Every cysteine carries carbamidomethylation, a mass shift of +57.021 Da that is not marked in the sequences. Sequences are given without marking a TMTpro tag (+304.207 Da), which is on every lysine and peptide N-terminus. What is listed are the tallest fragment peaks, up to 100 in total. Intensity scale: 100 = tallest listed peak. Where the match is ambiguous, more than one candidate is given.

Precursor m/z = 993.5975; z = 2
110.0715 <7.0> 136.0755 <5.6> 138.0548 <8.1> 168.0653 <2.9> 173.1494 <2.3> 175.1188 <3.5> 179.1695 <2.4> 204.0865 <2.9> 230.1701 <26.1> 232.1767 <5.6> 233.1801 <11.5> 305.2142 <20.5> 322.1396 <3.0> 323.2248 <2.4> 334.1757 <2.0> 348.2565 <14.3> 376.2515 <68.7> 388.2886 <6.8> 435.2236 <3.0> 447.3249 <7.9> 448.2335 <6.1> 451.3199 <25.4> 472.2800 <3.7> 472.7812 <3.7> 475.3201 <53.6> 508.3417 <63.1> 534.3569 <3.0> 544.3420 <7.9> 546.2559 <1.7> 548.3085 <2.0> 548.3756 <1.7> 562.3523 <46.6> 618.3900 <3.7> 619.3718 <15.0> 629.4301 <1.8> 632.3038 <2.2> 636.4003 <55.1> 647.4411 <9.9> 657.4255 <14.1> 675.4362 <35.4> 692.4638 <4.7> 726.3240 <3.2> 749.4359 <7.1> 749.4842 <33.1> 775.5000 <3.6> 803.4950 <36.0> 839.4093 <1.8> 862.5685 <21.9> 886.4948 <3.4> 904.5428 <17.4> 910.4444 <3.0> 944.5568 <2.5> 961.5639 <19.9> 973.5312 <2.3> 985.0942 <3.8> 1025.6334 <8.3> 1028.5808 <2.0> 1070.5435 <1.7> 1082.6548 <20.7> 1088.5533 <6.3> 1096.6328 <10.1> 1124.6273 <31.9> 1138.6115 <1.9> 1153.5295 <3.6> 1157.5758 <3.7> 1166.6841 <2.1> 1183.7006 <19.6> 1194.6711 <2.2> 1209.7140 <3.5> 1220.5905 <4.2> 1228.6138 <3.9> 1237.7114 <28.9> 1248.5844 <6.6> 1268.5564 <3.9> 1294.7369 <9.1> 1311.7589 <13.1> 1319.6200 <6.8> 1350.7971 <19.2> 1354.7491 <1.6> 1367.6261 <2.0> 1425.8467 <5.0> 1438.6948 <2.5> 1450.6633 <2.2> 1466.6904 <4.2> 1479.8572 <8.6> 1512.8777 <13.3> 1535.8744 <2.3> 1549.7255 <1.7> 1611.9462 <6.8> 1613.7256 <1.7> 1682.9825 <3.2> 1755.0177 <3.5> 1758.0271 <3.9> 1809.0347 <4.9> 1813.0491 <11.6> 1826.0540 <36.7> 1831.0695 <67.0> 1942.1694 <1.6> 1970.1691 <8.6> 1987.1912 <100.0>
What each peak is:
451.3199: y1 +K
508.3417: y2 +G
636.4003: y3 +Q
749.4842: y4 +I
862.5685: y5 +L
1025.6334: y6 +Y
1082.6548: y7 +G
1183.7006: y8 +T
1311.7589: y9 +Q
376.2515: b1 +A
475.3201: b2 +V
562.3523: b3 +S
675.4362: b4 +I
803.4950: b5 +Q
904.5428: b6 +T
961.5639: b7 +G
1124.6273: b8 +Y
1237.7114: b9 +L
1350.7971: b10 +I
1535.8744: b12 +QG
618.3900: y3-H2O
619.3718: y3-NH3
1166.6841: y8-NH3
1294.7369: y9-NH3
544.3420: b3-H2O
657.4255: b4-H2O
348.2565: a1
447.3249: a2
534.3569: a3
647.4411: a4
775.5000: a5
1096.6328: a8
1209.7140: a9
322.1396: int(TGY)
334.1757: int(GYL)
435.2236: int(TGYL)
136.0755: immonium Y
305.2142: cleaved tag
Proposed sequence: AVSIQTGYLIQGK (confidence 0.99)
Modifications: only the fixed ones
Formula: C78[13C]14H154N18[15N]4O25
Error: -0.1 ppm
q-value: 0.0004
Protein: START domain-containing protein 10 (STARD10, A0A9F2N948)
Protein positions: 139-151

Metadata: Organism(s): Python bivittatus. Experimental condition: material: heart ventricle tissue; mixed: pooled feeding timepoints (TMT multiplex). Proteins were digested with trypsin. The instrument was Q Exactive HF-X. Fragment peaks have been charge-reduced to 1+ wherever their charge could be determined.